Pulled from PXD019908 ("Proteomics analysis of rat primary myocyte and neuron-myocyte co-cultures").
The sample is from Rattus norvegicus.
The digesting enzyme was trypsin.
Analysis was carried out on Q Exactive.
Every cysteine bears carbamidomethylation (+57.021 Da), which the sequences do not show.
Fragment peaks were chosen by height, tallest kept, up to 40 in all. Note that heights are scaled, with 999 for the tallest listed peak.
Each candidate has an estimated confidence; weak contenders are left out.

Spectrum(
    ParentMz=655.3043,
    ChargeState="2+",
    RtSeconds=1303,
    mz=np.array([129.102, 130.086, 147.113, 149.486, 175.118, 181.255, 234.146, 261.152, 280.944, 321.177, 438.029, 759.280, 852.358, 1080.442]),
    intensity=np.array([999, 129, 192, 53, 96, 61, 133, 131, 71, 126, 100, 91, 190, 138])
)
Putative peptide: KTEVSTQCDNK (good)
Modifications: only the fixed ones
Theoretical neutral mass: 1308.5980 Da
Bond coverage: 4 of 10
Protein match: Xin actin-binding repeat-containing protein 2 (Xirp2, Q71LX6)
Location: 2511-2521
Organism: Rattus norvegicus
Neutral mass: 1308.594 Da
Stretches of unproven order: K1-T2, E3-V4, S5-D9
Peaks accounted for:
129.102  y1-H2O+
130.086  y1-NH3+
147.113  y1+
261.152  y2+
852.358  y7+
1080.442  y9+